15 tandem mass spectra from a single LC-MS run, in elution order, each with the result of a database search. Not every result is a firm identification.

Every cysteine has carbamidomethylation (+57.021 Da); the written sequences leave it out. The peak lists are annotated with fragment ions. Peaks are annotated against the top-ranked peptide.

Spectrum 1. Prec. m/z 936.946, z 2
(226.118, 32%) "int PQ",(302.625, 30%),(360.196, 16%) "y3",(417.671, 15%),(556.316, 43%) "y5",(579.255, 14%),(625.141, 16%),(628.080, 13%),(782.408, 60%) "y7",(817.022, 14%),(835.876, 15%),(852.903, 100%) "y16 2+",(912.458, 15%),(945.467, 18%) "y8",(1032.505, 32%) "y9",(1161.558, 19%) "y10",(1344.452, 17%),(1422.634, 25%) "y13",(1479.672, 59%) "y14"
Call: PAPQGGGFESYPEPVQGR
Assignment confidence: very likely
Other candidates: none close
Bonds covered: 9 of 17 | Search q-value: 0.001 | Organism: Aspergillus brasiliensis | Specificity: one end was not made by the enzyme

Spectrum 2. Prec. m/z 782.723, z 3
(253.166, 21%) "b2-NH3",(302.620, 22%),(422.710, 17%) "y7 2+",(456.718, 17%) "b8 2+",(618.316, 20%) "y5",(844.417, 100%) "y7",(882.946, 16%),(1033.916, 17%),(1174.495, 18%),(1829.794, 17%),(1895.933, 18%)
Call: LRPPDEGM[Oxidation]FDITIPESQVER with an M+1 precursor
Assignment confidence: toss-up
Other candidates: none close

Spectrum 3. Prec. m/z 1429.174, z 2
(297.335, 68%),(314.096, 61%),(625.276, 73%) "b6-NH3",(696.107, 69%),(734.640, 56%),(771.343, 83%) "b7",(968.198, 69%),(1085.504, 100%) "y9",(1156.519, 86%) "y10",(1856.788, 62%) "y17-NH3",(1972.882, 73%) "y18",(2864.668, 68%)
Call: ANDVELELVQTESNSAAAFNQSAEYR with an M+1 precursor
Assignment confidence: toss-up
Other candidates: none close

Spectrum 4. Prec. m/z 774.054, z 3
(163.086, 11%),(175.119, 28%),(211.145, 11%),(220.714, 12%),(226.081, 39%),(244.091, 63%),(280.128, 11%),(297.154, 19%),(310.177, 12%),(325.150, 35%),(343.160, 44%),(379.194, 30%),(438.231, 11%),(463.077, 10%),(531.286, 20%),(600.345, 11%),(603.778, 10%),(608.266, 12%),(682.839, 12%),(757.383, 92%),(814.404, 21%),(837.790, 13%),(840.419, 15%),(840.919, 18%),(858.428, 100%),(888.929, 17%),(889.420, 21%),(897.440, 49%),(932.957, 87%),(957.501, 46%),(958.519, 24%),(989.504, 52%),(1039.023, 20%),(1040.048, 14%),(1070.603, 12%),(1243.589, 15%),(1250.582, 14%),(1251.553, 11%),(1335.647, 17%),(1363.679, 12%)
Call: no confident match

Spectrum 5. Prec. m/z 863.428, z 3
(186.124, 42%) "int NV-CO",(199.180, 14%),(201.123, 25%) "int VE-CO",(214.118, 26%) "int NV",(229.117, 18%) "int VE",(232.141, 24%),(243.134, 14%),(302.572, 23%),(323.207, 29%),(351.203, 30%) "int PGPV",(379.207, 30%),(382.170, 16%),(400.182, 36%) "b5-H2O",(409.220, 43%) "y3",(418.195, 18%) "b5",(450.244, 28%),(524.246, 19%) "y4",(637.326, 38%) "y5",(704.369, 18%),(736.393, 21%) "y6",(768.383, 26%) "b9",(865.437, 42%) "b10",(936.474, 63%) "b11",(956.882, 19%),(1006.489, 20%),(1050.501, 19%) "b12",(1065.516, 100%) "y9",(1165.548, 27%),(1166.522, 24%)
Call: TTSGAPGPVPANATSNVEAEVLDSFR with an M+1 precursor
Assignment confidence: very likely
Other candidates: none close
Bonds covered: 10 of 25 | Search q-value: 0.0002 | Organism: Aspergillus brasiliensis

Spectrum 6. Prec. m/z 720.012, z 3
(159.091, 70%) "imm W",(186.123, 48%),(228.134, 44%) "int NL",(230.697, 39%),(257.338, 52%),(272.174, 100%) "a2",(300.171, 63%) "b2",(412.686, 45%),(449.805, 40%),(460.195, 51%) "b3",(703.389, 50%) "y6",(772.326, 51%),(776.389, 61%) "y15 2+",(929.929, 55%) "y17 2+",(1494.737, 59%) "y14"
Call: IWCFGPDTTGANLLVDQTK with a sodium ion in place of a proton (+21.982 Da) (unlocalised)
Assignment confidence: toss-up
Other candidates: none close

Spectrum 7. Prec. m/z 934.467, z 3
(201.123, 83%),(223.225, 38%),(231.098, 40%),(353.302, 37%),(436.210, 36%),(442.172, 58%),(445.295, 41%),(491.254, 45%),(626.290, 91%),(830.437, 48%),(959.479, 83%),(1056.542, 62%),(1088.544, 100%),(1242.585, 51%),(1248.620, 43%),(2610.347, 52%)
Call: unknown

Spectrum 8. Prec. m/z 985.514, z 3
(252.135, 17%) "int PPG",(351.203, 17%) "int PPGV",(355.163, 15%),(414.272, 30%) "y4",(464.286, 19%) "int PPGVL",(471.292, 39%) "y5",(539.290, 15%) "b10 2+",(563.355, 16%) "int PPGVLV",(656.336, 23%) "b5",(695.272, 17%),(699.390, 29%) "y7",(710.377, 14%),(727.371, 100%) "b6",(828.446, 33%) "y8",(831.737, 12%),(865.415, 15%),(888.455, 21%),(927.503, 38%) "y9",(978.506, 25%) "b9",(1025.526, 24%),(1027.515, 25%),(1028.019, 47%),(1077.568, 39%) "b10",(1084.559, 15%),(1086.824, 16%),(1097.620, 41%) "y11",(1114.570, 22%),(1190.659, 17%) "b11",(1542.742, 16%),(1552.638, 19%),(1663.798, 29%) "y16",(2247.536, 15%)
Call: HIEYLAPPGVLVGCDYAGIVEEVGPAVK with an M+2 precursor
Assignment confidence: very likely
Other candidates: none close
Bonds covered: 12 of 27 | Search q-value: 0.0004 | Organism: Aspergillus brasiliensis

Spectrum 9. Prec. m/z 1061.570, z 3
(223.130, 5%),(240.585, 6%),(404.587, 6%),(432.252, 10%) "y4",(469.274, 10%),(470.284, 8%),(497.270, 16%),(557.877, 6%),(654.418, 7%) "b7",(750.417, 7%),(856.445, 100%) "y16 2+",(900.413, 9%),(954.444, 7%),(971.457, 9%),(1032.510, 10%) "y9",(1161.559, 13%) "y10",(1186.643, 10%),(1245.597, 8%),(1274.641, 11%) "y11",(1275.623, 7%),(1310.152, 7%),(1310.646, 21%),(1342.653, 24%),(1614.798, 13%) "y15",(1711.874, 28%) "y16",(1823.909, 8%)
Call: GTVIIVATEGSTIDIPPGSVLENCVVQGSLR with an M+1 precursor
Assignment confidence: toss-up
Other candidates: none close

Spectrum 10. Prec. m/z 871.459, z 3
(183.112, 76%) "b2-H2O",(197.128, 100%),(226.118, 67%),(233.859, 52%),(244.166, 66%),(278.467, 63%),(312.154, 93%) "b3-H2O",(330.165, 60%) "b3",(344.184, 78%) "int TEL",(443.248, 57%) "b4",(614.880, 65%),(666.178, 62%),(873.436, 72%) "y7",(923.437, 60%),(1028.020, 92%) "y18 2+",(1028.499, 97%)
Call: VTELLPVLMTDIINNAPEDQKEK with an M+2 precursor
Assignment confidence: toss-up
Other candidates: VTELLPVLMTDIIN[Deamidated]NAPEDQKEK with an M+1 precursor - long shot; VTELLPVLMTDIINN[Deamidated]APEDQKEK with an M+1 precursor - long shot
Deamidation and a 13C precursor both add about 1 Da.

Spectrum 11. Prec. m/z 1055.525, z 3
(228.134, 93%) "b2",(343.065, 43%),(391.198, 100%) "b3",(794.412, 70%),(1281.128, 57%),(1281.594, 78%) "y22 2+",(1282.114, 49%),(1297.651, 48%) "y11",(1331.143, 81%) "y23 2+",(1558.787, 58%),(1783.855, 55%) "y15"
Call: LNYLVGDQTYTISHFDQ[Deamidated]GMYVLGYLPR
Assignment confidence: toss-up
Other candidates: LNYLVGDQTYTISHFDQGMYVLGYLPR with an M+1 precursor - long shot
Deamidation and a 13C precursor both add about 1 Da.

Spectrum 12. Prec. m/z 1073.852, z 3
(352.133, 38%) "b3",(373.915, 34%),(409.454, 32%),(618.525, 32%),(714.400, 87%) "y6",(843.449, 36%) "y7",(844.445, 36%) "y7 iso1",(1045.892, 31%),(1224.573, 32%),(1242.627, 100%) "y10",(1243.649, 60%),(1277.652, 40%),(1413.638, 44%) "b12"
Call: M[Oxidation]GFFSTDRVINEYAESIWNVEPLEVEK with an M+1 precursor
Assignment confidence: toss-up
Other candidates: none close

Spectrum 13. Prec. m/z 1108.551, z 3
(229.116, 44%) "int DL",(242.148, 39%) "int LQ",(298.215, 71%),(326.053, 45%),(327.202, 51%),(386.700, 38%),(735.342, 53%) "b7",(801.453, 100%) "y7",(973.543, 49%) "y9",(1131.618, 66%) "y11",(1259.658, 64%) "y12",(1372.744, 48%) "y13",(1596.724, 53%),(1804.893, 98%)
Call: AM[Oxidation]AVQAFGSDEEDLDLQILQSATAGNLQTLR with an M+2 precursor
Assignment confidence: toss-up
Other candidates: none close

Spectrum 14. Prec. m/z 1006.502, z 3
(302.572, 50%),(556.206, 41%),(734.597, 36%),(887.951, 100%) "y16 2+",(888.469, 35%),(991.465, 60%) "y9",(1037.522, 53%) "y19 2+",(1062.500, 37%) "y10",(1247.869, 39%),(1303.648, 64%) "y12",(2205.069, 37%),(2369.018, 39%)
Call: IDLNDGEWADLPNFLLQAASTGNKEER with an M+1 precursor
Assignment confidence: toss-up
Other candidates: none close

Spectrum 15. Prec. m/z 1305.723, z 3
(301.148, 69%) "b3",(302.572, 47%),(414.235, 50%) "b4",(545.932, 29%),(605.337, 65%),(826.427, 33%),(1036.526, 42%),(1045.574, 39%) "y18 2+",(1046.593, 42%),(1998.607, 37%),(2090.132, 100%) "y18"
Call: SNVLIQPTTDALVQLTEPPFLVITLNEVEIAHLER with an M+2 precursor
Assignment confidence: toss-up
Other candidates: none close

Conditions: Source organism: Aspergillus brasiliensis CBS 101740. The sample: strain: CBS 101740; material: conidia; treatment: untreated control; dose: 0 J/cm2. Digestion: trypsin. The mass spectrometer was Q Exactive HF.